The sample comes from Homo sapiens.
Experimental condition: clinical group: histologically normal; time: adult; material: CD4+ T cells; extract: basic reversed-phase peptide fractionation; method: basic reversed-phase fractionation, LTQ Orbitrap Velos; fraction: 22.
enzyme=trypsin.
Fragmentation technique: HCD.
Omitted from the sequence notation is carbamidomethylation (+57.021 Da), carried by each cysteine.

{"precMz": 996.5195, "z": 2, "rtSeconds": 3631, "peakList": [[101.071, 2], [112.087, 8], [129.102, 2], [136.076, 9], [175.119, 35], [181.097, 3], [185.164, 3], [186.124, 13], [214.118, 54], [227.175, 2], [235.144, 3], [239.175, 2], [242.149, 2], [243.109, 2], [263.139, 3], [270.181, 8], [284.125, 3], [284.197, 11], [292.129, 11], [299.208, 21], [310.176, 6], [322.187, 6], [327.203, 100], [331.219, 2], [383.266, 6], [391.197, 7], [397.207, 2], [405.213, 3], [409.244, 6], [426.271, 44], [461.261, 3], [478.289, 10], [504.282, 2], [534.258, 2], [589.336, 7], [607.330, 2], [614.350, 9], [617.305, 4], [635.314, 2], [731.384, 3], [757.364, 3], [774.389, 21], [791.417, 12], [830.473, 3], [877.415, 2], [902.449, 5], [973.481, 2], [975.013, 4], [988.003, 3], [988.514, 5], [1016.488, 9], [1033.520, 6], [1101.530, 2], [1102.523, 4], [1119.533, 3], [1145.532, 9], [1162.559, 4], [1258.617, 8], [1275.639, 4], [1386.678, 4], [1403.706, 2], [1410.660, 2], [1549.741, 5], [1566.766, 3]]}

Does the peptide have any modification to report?
Modified: yes (carbamylation on the N-terminus).

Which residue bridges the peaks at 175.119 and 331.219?
The interval measures 156.100 and matches arginine (R), residue mass 156.101.

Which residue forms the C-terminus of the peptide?
It is arginine (R).

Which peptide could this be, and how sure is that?
[+43.0058]-GLIVYQLENQPSEFRR
Confidence in the match: firm, 99%

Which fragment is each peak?
327.203 = b3, 214.118 = b2, 426.271 = b4, 175.119 = y1, 299.208 = a3, 774.389 = y6-NH3, 186.124 = a2, 791.417 = y6, 292.129 = YQ internal, 478.289 = y3, 136.076 = imm Y, 1145.532 = y9-NH3, 1016.488 = y8-NH3, 112.087 = imm R-NH3, 1258.617 = y10-NH3, 391.197 = VYQ internal, 589.336 = b5, 1033.520 = y8, 1549.741 = y12-NH3, 902.449 = y7-NH3, 1386.678 = y11-NH3, 1162.559 = y9, 1275.639 = y10, 617.305 = PSEFR internal, 235.144 = VY-CO internal, 1566.766 = y12, 988.003 = precursor-NH3 2+, 461.261 = y3-NH3, 405.213 = YQL internal, 830.473 = b7, 263.139 = VY internal, 331.219 = y2, 101.071 = imm Q, 1403.706 = y11, 504.282 = IVYQ internal, 607.330 = y4, 227.175 = LI internal, 243.109 = NQ internal, 534.258 = YQLE internal, 242.149 = QL internal

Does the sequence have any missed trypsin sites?
Uncut after R15; total 1.

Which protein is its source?
mRNA export factor RAE1 (RAE1, P78406), residues 191 to 206.

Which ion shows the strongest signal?
m/z 327.203 is labelled b3, which refers to the first 3 residues (GLI), charge 1+.

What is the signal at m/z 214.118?
mz=214.118; ion=b2; description=the first 2 residues (GL), charge 1+